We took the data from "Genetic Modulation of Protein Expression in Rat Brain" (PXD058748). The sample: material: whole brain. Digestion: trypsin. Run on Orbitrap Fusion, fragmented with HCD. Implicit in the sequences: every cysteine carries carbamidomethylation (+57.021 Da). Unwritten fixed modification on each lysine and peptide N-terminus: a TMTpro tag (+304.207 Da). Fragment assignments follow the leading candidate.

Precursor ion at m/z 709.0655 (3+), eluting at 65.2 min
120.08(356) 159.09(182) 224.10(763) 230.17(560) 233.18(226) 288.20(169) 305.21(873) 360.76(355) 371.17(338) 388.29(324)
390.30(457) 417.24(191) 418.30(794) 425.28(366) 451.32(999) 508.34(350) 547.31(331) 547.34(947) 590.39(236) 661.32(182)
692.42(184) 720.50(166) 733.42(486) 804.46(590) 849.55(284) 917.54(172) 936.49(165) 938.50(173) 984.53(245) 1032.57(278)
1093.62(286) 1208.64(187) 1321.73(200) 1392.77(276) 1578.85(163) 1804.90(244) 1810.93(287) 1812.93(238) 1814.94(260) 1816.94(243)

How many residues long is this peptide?
Residues: 12.

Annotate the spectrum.
451.32: y1 +K
720.50: y3 +LR
360.76: y3(2+)
849.55: y4 +E
425.28: y4(2+)
1093.62: y6 +ED
547.31: y6(2+)
1208.64: y7 +D
1321.73: y8 +I
1392.77: y9 +A
1578.85: y10 +W
418.30: b1 +L
547.34: b2 +E
733.42: b3 +W
804.46: b4 +A
917.54: b5 +I
1032.57: b6 +D
590.39: y2-17
390.30: a1
159.09: imm(W)
305.21: cleaved tag

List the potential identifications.
LEWAIDEDELRK
Reliability: near certain